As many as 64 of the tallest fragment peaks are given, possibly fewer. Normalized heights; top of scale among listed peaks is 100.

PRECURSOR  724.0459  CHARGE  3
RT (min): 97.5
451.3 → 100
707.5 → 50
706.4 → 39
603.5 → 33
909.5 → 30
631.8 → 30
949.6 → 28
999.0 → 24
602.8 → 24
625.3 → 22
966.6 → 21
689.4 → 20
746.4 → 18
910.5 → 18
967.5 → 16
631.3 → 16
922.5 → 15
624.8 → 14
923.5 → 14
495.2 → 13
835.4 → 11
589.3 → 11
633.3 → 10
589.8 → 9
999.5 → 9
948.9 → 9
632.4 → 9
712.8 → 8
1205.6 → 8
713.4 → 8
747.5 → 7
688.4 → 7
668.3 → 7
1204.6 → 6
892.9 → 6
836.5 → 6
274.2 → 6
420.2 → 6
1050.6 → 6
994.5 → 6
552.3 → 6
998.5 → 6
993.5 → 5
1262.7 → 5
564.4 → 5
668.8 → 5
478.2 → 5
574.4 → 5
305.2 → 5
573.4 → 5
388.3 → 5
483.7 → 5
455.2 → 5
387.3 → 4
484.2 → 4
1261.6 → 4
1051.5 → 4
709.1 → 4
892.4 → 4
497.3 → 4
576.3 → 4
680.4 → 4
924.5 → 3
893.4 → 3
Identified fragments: y2 (274.2), y3 (387.3), y4 (573.4), y5 (688.4), y6 (835.4), y7 (922.5), y8 (993.5), y8(2+) (497.3), y9 (1050.6), y11 (1204.6), y11(2+) (602.8), y12 (1261.6), y12(2+) (631.8), y13(2+) (712.8), b1 (420.2), b3 (576.3), b4 (633.3), b5 (746.4), b6 (909.5), b7 (966.6), b10(2+) (589.3), b11(2+) (625.3), b12(2+) (668.3), b16(2+) (948.9), b17(2+) (999.0), b5+i (747.5), y6+i (836.5), b6+i (910.5), y9+i (1051.5)
Candidate sequences:
1. [TMTpro]-DGVGLYGPGGASFDWLVR | 99%
Mods: a TMTpro tag on the N-terminus
Chemical formula: C94[13C]7H149N23[15N]2O28
Theoretical neutral mass: 2169.1179 Da
Mass error: -1.0 ppm
Share of listed intensity explained: 41%
Bond coverage: 15 of 17
Protein match: Gluconolactonase (KY5_6809, A0A291QJX4)
Precursor neutral mass: 2169.116 Da
Order not shown by the fragments: G2-V3, P8-G9

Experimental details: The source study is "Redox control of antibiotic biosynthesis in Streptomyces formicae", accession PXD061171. organism=Streptomyces formicae. Experimental condition: material: whole-cell biomass; medium: SFM agar; time: 5 days growth. The sample was digested using trypsin. The measurements used Orbitrap Eclipse as the mass spectrometer and CID for fragmentation. Fragment tolerance: 0.5 m/z.